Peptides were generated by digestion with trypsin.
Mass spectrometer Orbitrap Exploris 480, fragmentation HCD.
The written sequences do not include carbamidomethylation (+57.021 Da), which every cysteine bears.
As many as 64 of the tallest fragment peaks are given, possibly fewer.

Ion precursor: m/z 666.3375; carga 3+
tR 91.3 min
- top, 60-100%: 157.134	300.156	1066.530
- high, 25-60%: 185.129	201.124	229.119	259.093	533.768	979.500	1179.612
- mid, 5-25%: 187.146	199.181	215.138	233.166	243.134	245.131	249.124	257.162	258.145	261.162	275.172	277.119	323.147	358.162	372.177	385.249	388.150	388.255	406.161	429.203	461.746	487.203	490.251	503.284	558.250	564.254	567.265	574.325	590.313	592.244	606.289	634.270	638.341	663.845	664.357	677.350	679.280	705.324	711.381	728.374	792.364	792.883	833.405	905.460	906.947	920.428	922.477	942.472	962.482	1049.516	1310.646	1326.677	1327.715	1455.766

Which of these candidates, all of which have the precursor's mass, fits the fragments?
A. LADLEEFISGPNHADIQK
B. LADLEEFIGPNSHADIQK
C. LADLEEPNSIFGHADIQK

It is A, LADLEEFISGPNHADIQK. Matched ions (b and y): 21 for A, 17 for B and 13 for C.

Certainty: 99%
Fragment annotation: a2 at 157.134; b2 at 185.129; int. IS at 201.124; int. LE-CO at 215.138; int. DL at 229.119; int. FI-CO at 233.166; int. LE at 243.134; int. EF-CO at 249.124; y2-H2O at 257.162; y2-NH3 at 258.145; int. EE at 259.093; int. FI at 261.162; y2 at 275.172; int. EF at 277.119; b3 at 300.156; int. NHA at 323.147; int. DLE at 358.162; int. LEE at 372.177; int. EEF-H2O at 388.150; y3 at 388.255; int. EEF at 406.161; y8++ at 461.746; int. DLEE at 487.203; y9++ at 490.251; y4 at 503.284; y10++ at 533.768; y5 at 574.325; y11++ at 590.313; y12++ at 663.845; y6 at 711.381; y13++ at 728.374; y14++ at 792.883; y8-NH3 at 905.460; y16++ at 906.947; y8 at 922.477; y17++ at 942.472; y9-NH3 at 962.482; y9 at 979.500; y10-NH3 at 1049.516; y10 at 1066.530; y11 at 1179.612; y12 at 1326.677